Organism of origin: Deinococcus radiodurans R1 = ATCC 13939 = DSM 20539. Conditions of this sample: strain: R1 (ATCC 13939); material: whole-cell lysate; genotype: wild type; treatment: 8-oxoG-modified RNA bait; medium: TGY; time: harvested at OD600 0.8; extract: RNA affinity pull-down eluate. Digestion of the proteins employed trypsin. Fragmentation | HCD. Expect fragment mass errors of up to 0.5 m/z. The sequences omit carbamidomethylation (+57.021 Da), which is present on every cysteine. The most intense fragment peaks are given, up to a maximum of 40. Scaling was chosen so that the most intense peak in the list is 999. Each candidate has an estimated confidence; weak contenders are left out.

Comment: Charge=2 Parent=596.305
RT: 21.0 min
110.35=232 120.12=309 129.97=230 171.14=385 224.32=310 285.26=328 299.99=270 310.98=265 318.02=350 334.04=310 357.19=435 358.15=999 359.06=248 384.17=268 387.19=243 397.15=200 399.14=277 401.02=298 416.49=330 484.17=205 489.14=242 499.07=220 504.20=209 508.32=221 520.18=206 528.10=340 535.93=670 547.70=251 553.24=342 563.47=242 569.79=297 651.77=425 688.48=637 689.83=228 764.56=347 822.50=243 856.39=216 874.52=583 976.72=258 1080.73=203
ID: VAM[Oxidation]VSPANTGTK (90%)
Molecular formula: C49H86N14O18S
Cleavages seen: 4 of 11
From protein: Branched-chain amino acid ABC transporter, periplasmic amino acid-binding protein (DR_1038, Q9RVJ0)
Position in protein: 126-137
Taxon: Deinococcus radiodurans
Order not fixed by the main ion series: V1-A2, V4-S5, P6-A7, N8-K12
Peak annotations: 520.18 y5, 688.48 y7, 874.52 y9, 171.14 b2, 318.02 b3, 504.20 b5, 129.97 y1-NH3, 856.39 y9-H2O, 299.99 b3-H2O, 399.14 b4-H2O